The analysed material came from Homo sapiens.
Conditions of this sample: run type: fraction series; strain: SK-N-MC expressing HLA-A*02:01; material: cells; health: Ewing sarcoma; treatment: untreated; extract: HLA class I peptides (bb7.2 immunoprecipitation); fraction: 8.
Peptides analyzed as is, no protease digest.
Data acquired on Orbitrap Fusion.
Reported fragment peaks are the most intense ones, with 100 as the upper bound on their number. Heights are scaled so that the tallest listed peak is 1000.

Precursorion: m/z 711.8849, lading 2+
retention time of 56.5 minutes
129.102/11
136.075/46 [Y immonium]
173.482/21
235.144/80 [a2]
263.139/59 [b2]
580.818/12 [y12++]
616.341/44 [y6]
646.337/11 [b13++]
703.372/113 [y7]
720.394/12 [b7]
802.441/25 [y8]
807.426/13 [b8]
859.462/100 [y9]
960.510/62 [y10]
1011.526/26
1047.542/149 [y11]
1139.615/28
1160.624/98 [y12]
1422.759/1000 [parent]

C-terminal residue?
Leucine or isoleucine, written L/I.

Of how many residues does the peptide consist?
Residues: 14.

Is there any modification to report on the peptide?
No.

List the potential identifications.
YVISTGVSPSRGSL
Chance of being right: 99%

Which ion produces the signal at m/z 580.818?
Peak m/z 580.818 -> y12++: the last 12 residues (ISTGVSPSRGSL), charge 2+.

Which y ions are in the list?
y6, y7, y8, y9, y10, y11 and y12.

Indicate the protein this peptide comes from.
Plakophilin-4 (PKP4, Q99569), residues 224 to 237.